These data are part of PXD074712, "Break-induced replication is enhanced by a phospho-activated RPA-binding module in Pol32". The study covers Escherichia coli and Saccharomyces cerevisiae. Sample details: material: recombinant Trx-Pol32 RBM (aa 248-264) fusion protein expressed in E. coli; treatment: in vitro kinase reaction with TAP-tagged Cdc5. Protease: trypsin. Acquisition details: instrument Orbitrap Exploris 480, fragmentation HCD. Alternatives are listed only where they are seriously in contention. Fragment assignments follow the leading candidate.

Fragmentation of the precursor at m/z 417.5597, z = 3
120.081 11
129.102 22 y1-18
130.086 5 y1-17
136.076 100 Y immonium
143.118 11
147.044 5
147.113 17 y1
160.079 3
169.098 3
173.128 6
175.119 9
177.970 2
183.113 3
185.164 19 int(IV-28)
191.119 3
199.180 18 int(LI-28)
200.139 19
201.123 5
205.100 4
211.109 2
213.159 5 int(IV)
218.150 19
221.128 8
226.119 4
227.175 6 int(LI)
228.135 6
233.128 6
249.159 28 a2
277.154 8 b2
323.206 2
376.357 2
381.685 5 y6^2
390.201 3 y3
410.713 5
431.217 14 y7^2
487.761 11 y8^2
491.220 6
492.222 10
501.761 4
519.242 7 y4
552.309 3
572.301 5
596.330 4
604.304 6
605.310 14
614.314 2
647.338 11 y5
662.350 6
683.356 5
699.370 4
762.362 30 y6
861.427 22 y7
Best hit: YLIVDKENEK
Certainty: very high
Close rivals: none found
Monoisotopic mass: 1249.6554 Da
Mass error: +1.5 ppm
Share of listed intensity explained: 61%
Backbone bonds with an ion: 7 of 9
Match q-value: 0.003
Protein match: Spermidine N(1)-acetyltransferase (speG, P0A952)
Residues: 121-130
Precursor neutral mass: 1249.657 Da
Cleavage: one end was not made by the enzyme
Residues whose order the peaks leave open: Y1-L2, N8-E9